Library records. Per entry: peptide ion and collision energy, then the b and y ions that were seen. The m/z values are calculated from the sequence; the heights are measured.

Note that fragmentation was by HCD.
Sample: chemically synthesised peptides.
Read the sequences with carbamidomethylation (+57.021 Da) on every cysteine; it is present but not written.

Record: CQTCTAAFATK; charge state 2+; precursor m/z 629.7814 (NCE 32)
147.113 20 y1
248.160 32 y2
289.096 58 b2
319.198 31 y3
390.144 21 b3
435.213 1 y8++
466.266 35 y4
537.303 25 y5
550.175 1 b4
608.340 30 y6
709.388 39 y7
722.260 1 b6
793.297 5 b7
869.419 44 y8
970.466 100 y9
1098.525 3 y10

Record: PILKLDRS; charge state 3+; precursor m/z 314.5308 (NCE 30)
211.144 29 b2
245.635 1 y4++
262.151 31 y2
309.682 26 y5++
324.228 7 b3
366.224 15 y6++
377.178 51 y3
422.766 5 y7++
490.262 100 y4
618.357 78 y5
731.441 26 y6

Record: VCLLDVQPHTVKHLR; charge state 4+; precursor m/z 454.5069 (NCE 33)
175.119 20 y1
213.135 7 y3++
218.147 5 y5+++
260.106 41 b2
288.203 12 y2
373.190 14 b3
377.240 4 y6++
425.262 21 y3
445.770 35 y7++
486.274 4 b4
494.296 100 y8++
553.357 19 y4
558.325 5 y9++
601.301 11 b5
607.859 18 y10++
652.425 22 y5
665.373 46 y11++
721.915 30 y12++
753.473 49 y6
890.532 15 y7
987.585 60 y8
1115.643 4 y9

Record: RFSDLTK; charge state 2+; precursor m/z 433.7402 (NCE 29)
147.113 43 y1
248.160 21 y2
360.687 2 b6++
361.245 15 y3
391.209 2 b3
506.236 100 b4
563.304 1 y5
619.320 49 b5
710.372 2 y6
720.367 27 b6

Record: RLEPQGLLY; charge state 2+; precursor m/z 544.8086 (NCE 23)
182.081 35 y1
295.165 50 y2
341.188 8 b6++
397.730 38 b7++
399.235 10 b3
454.272 25 b8++
465.271 1 y4
624.346 6 b5
681.368 23 b6
690.382 8 y6
794.452 100 b7
907.536 41 b8

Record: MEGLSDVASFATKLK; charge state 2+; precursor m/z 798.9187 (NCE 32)
147.113 19 y1
260.197 15 y2
261.090 46 b2
318.112 100 b3
388.292 9 y3
431.196 15 b4
489.340 14 y4
518.228 10 b5
540.308 16 y10++
560.377 11 y5
583.824 11 y11++
633.255 5 b6
640.366 4 y12++
668.877 28 y13++
707.445 10 y6
725.866 5 b14++
732.323 4 b7
733.398 14 y14++
794.477 32 y7
865.514 62 y8
964.583 26 y9
1079.609 30 y10
1166.642 87 y11
1279.726 7 y12
1336.747 42 y13
1450.725 5 b14
1465.790 6 y14

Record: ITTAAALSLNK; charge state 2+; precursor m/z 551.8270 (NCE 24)
147.113 6 y1
215.139 66 b2
261.156 6 y2
316.187 3 b3
374.240 5 y3
387.224 5 b4
444.761 12 y9++
458.261 5 b5
461.272 17 y4
495.285 4 y10++
529.298 6 b6
574.356 17 y5
642.382 3 b7
645.393 32 y6
716.430 45 y7
787.467 30 y8
888.515 100 y9
989.563 23 y10

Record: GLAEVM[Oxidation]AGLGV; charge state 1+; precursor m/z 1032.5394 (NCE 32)
171.113 26 b2
175.108 18 y2
242.150 80 b3
345.213 18 y4
371.193 100 b4
416.250 29 y5
470.261 60 b5
563.286 68 y6
617.296 60 b6
662.354 13 y7
688.333 48 b7
745.355 75 b8
858.439 29 b9
915.460 16 b10

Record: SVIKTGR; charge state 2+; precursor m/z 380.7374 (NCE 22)
175.119 2 y1
187.108 43 b2
231.145 4 y4++
232.140 5 y2
287.687 82 y5++
300.192 7 b3
333.188 36 y3
337.221 11 y6++
461.283 76 y4
529.334 1 b5
574.367 100 y5